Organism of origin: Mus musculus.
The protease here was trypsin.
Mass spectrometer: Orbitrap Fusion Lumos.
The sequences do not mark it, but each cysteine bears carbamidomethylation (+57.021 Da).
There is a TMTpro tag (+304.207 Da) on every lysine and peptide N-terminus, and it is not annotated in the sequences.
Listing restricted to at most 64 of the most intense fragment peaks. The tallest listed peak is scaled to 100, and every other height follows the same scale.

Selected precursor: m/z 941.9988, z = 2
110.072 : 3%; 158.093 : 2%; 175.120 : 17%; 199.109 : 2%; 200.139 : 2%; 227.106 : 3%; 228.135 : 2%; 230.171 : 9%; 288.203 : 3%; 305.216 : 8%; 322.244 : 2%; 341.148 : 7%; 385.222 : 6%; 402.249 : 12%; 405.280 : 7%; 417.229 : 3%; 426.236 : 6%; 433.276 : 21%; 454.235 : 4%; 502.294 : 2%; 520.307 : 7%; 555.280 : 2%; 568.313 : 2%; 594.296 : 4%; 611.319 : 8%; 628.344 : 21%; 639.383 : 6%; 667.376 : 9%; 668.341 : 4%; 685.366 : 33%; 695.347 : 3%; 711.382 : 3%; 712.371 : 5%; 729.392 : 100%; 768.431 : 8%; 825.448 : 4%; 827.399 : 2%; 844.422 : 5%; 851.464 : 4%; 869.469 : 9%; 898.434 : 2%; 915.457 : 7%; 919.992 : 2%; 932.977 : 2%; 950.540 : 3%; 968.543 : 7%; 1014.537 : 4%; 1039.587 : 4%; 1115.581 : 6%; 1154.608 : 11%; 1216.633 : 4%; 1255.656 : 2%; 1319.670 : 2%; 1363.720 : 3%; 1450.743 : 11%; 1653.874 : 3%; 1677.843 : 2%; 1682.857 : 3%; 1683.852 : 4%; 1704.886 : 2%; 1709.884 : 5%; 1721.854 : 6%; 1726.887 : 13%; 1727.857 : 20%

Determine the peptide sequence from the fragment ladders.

The precursor at m/z 941.9988, charge 2+, has a neutral mass of 1881.983 Da.

With water plus a proton (19.018) as the starting point, the y ladder from the C-terminus reads:
y1 175.120: +156.102 = R
y2 288.203: +113.083 = L/I
y3 402.249: +114.046 = N
y5 628.344: +226.095 = possibly E + P (order not shown)
y6 729.392: +101.048 = T
y7 844.422: +115.030 = D
y8 915.457: +71.035 = A
y9 1014.537: +99.080 = V
y10 1115.581: +101.044 = T
y11 1216.633: +101.052 = T
y13 1450.743: +234.110 = possibly A + Y, or F + S, or H + P (order not shown)
Step from the final y ion to the whole peptide (MH+): 432.25 = Q with the terminal +304.21

Take a proton (1.007) as the start and read the b series from the N-terminus:
b1 433.276: +432.269 = Q with the terminal +304.21
b2 520.307: +87.031 = S
b3 667.376: +147.069 = F
b4 768.431: +101.055 = T
b5 869.469: +101.038 = T
b6 968.543: +99.074 = V
b7 1039.587: +71.044 = A
b8 1154.608: +115.021 = D
b9 1255.656: +101.048 = T

Putting the steps together: QSFTTVADT<gap 226.095>NLR. This is not a full sequence. L is written for L/I.

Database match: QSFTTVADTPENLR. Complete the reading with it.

226.095 Da is PE, whose residues add up to 226.095.
The peptide's calculated mass is 1881.976 Da.

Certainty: 99%
Peak annotations: y1-NH3+ (158.09), y1+ (175.12), internal-TP (199.11), internal-NL-CO (200.14), internal-PE (227.11), internal-NL (228.14), y2+ (288.20), cleaved tag (305.22), internal-PEN (341.15), y3-NH3+ (385.22), y3+ (402.25), a1+ (405.28), b1+ (433.28), internal-PENL (454.24), b2-H2O+ (502.29), b2+ (520.31), y5-NH3+ (611.32), y5+ (628.34), a3+ (639.38), b3+ (667.38), y6-H2O+ (711.38), y6-NH3+ (712.37), y6+ (729.39), b4+ (768.43), y7-NH3+ (827.40), y7+ (844.42), b5-H2O+ (851.46), b5+ (869.47), y8-NH3+ (898.43), y8+ (915.46), b6-H2O+ (950.54), b6+ (968.54), y9+ (1014.54), b7+ (1039.59), y10+ (1115.58), b8+ (1154.61), y11+ (1216.63), b9+ (1255.66), y13+ (1450.74)